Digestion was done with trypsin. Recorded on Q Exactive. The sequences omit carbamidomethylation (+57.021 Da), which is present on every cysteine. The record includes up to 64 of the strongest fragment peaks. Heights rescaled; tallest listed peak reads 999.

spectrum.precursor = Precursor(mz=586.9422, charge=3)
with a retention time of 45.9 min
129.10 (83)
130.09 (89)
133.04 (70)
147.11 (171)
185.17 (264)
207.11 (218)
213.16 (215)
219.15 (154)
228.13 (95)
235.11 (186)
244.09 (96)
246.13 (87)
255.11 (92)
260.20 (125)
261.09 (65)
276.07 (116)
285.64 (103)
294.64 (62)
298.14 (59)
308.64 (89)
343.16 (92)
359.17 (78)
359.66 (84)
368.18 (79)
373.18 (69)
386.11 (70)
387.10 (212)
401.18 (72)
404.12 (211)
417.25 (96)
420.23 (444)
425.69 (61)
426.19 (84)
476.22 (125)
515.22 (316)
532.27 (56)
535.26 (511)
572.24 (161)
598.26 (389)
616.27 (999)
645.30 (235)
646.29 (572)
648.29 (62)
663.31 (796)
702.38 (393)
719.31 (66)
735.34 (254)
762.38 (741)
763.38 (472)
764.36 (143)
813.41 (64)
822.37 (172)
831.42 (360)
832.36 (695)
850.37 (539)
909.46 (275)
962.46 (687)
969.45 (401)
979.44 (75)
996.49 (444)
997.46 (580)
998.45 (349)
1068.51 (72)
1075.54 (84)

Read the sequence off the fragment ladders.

For precursor m/z 586.9422 and charge 3+: neutral mass 1757.805 Da.

Starting from water plus a proton (19.018), the y series reads from the C-terminus:
y1 147.11: +128.09 = K
y2 260.20: +113.09 = L/I
y3 420.23: +160.03 = C(+57.02)
y4 535.26: +115.03 = D
y5 663.31: +128.05 = Q
y6 762.38: +99.07 = V
y7 909.46: +147.08 = F
y8 996.49: +87.03 = S
How far from the last y ion to MH+? 762.32 = a stretch that the mass alone does not identify

In the b series, reading runs from the N-terminus and begins at a proton (1.007):
b? 401.18: +400.17 = a stretch that the mass alone does not identify
b? 515.22: +114.04 = N
b? 616.27: +101.05 = T
b? 850.37: +234.10 = a gap (could be A + Y, or F + S, or H + P, in either order)

Joining the ladders at b 616.27 and y 996.49: 147.06 = F

These steps get as far as {400.17}NTFSFVQDCLK, leaving the gaps open. Mass does not tell L from I, so L stands for either.

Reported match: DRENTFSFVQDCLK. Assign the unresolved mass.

400.17 Da is DRE, whose residues add up to 400.171.
Its calculated mass is 1757.804 Da, and the precursor gives 1757.805.

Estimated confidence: 99%
What each peak is:
129.10	y1-H2O
130.09	y1-NH3
133.04	immonium C(cam)
147.11	y1
207.11	internal FS-CO
228.13	internal VQ
235.11	internal FS
244.09	internal EN
255.11	b2-NH3
260.20	y2
276.07	internal DC
308.64	b5++
343.16	internal VQD
373.18	a3
401.18	b3
404.12	internal QDC
420.23	y3
425.69	b7++
515.22	b4
535.26	y4
598.26	b5-H2O
616.27	b5
646.29	y5-NH3
663.31	y5
735.34	y12-H2O++
762.38	y6
822.37	a7
832.36	b7-H2O
850.37	b7
909.46	y7
996.49	y8
Probably mixed in: VLMEGLDLER (2+), giving b2 213.16, y3 417.25, y4 532.27, y6 702.38, y7 831.42, y8 962.46, y9 1075.54